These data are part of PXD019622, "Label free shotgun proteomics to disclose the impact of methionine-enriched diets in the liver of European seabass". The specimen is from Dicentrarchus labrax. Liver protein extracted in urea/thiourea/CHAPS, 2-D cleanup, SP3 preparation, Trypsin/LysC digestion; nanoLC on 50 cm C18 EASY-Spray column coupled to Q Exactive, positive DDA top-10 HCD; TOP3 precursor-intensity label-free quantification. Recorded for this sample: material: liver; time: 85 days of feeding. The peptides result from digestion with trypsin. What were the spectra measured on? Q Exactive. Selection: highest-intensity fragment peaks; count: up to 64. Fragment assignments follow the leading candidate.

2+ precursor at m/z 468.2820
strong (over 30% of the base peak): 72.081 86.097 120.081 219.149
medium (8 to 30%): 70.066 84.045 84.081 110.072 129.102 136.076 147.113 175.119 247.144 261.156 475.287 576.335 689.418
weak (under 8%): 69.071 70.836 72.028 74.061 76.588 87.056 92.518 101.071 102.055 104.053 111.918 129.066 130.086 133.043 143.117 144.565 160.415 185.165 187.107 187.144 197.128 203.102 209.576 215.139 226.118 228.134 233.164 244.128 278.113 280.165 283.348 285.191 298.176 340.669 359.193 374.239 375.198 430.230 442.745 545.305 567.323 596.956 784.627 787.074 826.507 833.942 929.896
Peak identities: 147.113 (y1); 261.156 (y2); 374.239 (y3); 475.287 (y4); 576.335 (y5); 689.418 (y6); 247.144 (b2); 129.102 (y1-H2O); 130.086 (y1-NH3); 244.128 (y2-NH3); 219.149 (a2); 187.144 (int(LT-CO)); 197.128 (int(LT-H2O)); 203.102 (int(TT)); 215.139 (int(LT)); 228.134 (int(LN)); 430.230 (int(TTLN)); 72.081 (immonium V); 74.061 (immonium T); 84.081 (immonium K-NH3); 86.097 (immonium L/I); 87.056 (immonium N); 120.081 (immonium F)
Top hit: VFLTTLNK (secure, 99%)
Calculated mass: 934.5488 Da; Intensity explained: 72%; Cleavages seen: 6 of 7; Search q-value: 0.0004; Residues whose order the peaks leave open: V1-F2